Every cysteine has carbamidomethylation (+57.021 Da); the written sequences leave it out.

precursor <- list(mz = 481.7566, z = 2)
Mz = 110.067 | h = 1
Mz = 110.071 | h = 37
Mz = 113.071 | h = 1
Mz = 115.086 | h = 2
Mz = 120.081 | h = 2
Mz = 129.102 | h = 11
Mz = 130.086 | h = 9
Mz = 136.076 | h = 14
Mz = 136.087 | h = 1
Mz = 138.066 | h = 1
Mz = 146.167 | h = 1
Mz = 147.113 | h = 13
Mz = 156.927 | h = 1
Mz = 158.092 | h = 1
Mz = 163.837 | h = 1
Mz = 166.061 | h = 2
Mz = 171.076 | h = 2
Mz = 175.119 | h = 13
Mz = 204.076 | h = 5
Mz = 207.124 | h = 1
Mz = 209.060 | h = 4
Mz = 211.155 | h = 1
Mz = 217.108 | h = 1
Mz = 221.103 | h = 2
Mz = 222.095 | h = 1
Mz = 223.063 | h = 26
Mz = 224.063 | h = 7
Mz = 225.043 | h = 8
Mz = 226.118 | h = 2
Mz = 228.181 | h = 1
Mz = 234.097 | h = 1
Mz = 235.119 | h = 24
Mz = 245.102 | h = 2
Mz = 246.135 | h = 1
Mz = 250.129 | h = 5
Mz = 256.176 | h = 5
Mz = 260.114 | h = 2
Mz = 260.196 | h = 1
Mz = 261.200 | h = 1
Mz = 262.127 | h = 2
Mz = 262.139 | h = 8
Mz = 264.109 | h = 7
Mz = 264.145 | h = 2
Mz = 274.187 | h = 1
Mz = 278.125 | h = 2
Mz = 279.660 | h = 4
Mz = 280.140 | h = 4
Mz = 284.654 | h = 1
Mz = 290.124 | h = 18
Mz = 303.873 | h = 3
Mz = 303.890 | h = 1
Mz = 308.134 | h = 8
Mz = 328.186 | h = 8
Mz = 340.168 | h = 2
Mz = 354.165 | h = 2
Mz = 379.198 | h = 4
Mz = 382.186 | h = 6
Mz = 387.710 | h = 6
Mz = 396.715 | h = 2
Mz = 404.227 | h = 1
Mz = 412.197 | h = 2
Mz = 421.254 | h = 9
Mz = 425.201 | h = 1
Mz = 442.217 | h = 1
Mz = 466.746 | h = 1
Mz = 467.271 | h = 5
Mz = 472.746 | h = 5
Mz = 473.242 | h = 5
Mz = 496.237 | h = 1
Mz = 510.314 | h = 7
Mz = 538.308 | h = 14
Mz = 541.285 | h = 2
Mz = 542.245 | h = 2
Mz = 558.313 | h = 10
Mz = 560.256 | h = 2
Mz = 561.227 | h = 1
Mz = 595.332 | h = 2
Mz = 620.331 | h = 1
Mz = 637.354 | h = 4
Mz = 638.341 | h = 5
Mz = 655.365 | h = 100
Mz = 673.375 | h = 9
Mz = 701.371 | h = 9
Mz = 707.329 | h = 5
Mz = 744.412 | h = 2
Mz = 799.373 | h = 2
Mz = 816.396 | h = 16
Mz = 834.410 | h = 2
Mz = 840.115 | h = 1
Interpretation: RVPNAYDK - 0.98
Modified residues: none
Formula: C42H67N13O13
Error: +0.5 ppm
Intensity explained: 27%
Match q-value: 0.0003
Organism: Homo sapiens
Measured neutral mass: 961.499 Da
Annotated peaks: b7 (816.40) | b5 (538.31) | immonium Y (136.08) | y1 (147.11) | y1-H2O (129.10) | b6 (701.37) | a6 (673.38) | y1-NH3 (130.09) | y2 (262.14) | a5 (510.31) | p-NH3^2 (473.24) | y6 (707.33) | b4 (467.27) | p-H2O^2 (472.75) | b2 (256.18) | b7-NH3 (799.37) | y6^2 (354.17) | y3 (425.20) | a2 (228.18) | y4 (496.24) | internal-PNAYD (561.23)

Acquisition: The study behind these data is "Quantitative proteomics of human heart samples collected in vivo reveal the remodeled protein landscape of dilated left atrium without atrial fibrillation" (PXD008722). Taxonomy: Homo sapiens. Sample details: material: right atrium biopsy; clinical group: mitral valve regurgitation; fraction: 4. The digesting enzyme was trypsin. Fragmentation by HCD; spectra measured on Q Exactive.